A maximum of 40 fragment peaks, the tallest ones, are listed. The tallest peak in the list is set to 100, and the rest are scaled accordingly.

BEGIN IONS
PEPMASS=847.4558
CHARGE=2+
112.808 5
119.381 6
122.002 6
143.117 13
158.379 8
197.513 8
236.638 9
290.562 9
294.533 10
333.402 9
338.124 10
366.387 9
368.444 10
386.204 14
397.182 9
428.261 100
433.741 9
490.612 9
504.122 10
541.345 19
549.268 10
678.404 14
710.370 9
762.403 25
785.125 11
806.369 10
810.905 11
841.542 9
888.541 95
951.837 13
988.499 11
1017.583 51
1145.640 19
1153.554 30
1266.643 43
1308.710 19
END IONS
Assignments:
- y4, 428.26
- y5, 541.35
- y6, 678.40
- y8, 888.54
- y9, 1017.58
- y10, 1145.64
- y11, 1308.71
- y13 2+, 762.40
- b3, 386.20
- b4, 549.27
- b6, 806.37
- b9, 1153.55
- b10, 1266.64
- y12-NH3 2+, 710.37
- a1, 143.12
Sequence: [Carbamidomethyl]-LSQYQEPIHLPGVR [very likely]
Modified residues: carbamidomethylation on the N-terminus
Formula: C76H120N22O22
Matched intensity: 71%
Cleavages seen: 8 of 13
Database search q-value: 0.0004
Neutral mass: 1692.897 Da
Order not shown by the fragments: S2-Q3, P7-I8, P11-R14

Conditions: The sample material stems from Mus musculus. The proteins underwent trypsin digestion. The instrument was Orbitrap Fusion Lumos. Fragments with a clear isotope pattern were recalculated as singly charged ions.